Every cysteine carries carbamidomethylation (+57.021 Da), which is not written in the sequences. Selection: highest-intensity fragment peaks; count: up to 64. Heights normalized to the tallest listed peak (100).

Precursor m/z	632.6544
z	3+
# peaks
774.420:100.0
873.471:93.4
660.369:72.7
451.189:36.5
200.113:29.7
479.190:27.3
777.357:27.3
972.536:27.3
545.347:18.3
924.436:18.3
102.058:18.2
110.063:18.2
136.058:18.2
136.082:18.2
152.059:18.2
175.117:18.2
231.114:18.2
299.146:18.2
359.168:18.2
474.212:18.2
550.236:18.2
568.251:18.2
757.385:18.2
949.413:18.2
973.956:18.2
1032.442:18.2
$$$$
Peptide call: EFGYAQVEVVNDSALVR (strong)
Modified residues: none | Formula: C84H130N22O28 | Theoretical neutral mass: 1894.9425 Da | Mass error: -0.6 ppm | Explained intensity: 59% | Bonds covered: 7 of 16 | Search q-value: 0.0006 | Taxon: Escherichia coli | Observed mass: 1894.941 Da
Assigned peaks: 175.12 y1 | 479.19 b4-H2O | 545.35 y5 | 550.24 b5-H2O | 568.25 b5 | 660.37 y6 | 757.39 y7-NH3 | 774.42 y7 | 777.36 b7-H2O | 873.47 y8 | 972.54 y9

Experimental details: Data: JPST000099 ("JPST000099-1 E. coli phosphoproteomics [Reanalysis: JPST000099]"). Sample species: Escherichia coli. Digestion enzyme: trypsin. The mass spectrometer used for acquisition was TripleTOF 5600.